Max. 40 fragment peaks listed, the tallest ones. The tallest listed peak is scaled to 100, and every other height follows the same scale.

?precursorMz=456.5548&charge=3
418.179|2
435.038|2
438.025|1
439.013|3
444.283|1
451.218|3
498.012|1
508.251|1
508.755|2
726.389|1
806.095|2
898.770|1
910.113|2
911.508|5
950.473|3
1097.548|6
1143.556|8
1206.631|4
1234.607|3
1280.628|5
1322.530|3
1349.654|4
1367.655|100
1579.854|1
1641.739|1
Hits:
* SHQKRTPDFHD - very strong, 99%
Monoisotopic mass: 1366.6378 Da
Matched intensity: 76%
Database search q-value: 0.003
Taxon: Homo sapiens
Observed mass: 1366.643 Da
Fragment assignments:
  508.251 y8++
  950.473 b8
  1097.548 b9
  1143.556 y9
  1234.607 b10
  1280.628 y10
  1367.655 p

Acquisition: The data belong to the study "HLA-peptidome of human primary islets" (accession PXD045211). This sample is of Homo sapiens origin. The samples were not digested with a protease. Source instrument: timsTOF SCP.